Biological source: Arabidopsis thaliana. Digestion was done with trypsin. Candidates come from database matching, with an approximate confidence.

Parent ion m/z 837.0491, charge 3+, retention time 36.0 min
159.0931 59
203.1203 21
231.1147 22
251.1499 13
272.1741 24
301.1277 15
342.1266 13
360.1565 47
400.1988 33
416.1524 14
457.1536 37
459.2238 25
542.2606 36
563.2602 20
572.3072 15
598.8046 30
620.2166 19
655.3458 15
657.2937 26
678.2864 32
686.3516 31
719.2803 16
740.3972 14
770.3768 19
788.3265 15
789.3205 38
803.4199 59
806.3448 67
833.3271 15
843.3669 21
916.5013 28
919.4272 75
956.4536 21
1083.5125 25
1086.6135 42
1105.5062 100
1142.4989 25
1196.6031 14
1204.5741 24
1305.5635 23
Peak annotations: y3 +HLM at 400.1988; y4 +Y at 563.2602; y5 +D at 678.2864; y6 +Q at 806.3448; y7 +I at 919.4272; y8 +W at 1105.5062; y9 +V at 1204.5741; b2 +VM at 231.1147; b3 +E at 360.1565; b4 +V at 459.2238; b5 +I at 572.3072; b6 +N at 686.3516; b10 at 1142.4989; b11 +Y at 1305.5635; y6-NH3 at 789.3205; a2 at 203.1203; int(HL) at 251.1499; int(YH) at 301.1277; int(PED) at 342.1266; int(DYH) at 416.1524; int(PEDD) at 457.1536; int(PEDDY) at 620.2166; int(PEDDYV) at 719.2803; W immonium at 159.0931
Suggested sequence: VMEVINPEDDYVWIQDYHLM 99%
PTMs: none; Chemical formula: C114H165N25O35S2; Monoisotopic mass: 2508.1341 Da; Matched intensity: 66%; Bonds covered: 13 of 19; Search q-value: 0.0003; Order taken from the database: V1-M2, P7-D10, H18-M20